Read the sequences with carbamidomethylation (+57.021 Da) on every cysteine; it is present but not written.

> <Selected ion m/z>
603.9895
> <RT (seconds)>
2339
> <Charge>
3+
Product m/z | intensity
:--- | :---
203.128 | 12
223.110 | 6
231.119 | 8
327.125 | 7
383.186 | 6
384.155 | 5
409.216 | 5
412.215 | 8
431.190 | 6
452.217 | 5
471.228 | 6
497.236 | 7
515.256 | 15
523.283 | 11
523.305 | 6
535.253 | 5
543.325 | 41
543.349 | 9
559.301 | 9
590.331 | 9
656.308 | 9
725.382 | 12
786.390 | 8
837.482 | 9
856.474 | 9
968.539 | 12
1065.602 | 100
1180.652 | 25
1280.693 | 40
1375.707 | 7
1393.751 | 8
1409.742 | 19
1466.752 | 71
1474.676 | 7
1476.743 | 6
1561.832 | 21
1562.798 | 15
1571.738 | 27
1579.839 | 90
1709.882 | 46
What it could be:
1) VMLGETNPID[-18.0106]SKPGTIR (prob. 60%)
2) VMLGETNPIDS[-18.0106]KPGTIR (prob. 30%)
Same sequence; the site is what is uncertain.
Fragment annotation, taking the likeliest candidate:
1065.60: y10
1579.84: y15
1466.75: y14
543.33: y5
1280.69: y12
1561.83: y15-H2O
1409.74: y13
1562.80: y15-NH3
725.38: y14-NH3++
968.54: y9
523.28: PID[-18.0106]SK internal
590.33: y11++
231.12: b2

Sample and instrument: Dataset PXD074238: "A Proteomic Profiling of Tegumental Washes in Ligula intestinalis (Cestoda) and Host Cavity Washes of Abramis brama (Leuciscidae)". Sample conditions: extract: PBS wash with protease inhibitors. Cleavage enzyme: trypsin. Spectra were acquired on timsTOF Pro.